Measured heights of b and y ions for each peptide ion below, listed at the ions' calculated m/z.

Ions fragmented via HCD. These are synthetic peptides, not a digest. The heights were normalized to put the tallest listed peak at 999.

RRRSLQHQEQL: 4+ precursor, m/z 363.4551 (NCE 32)
596.326 <210> (b9++)
531.805 <200> (b8++)
467.776 <999> (b7++)
440.573 <40> (b10+++)
399.246 <559> (b6++)
397.887 <549> (b9+++)
354.872 <579> (b8+++)
335.217 <50> (b5++)
312.186 <719> (b7+++)
266.500 <30> (b6+++)
235.159 <40> (b3++)
157.108 <50> (b2++)
132.102 <270> (y1)

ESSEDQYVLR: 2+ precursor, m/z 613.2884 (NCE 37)
1096.527 <160> (y9)
1009.495 <569> (y8)
922.463 <350> (y7)
793.420 <999> (y6)
678.393 <869> (y5)
550.335 <669> (y4)
387.271 <519> (y3)
304.114 <30> (b3)
288.203 <559> (y2)
217.082 <360> (b2)
175.119 <679> (y1)

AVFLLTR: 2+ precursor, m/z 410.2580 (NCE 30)
748.472 <20> (y6)
649.403 <999> (y5)
502.335 <360> (y4)
389.251 <420> (y3)
325.205 <20> (y5++)
318.181 <60> (b3)
276.167 <70> (y2)
175.119 <100> (y1)
171.113 <190> (b2)

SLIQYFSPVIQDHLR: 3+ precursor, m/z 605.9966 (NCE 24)
1374.716 <40> (y11)
1211.653 <70> (y10)
1064.585 <150> (y9)
977.553 <270> (y8)
808.433 <370> (y13++)
781.432 <180> (y6)
752.398 <639> (b6)
751.891 <769> (y12++)
687.862 <999> (y11++)
668.347 <140> (y5)
606.330 <999> (y10++)
605.329 <40> (b5)
540.289 <100> (y4)
532.796 <410> (y9++)
489.280 <519> (y8++)
442.266 <70> (b4)
425.262 <60> (y3)
314.207 <270> (b3)
201.123 <749> (b2)
175.119 <60> (y1)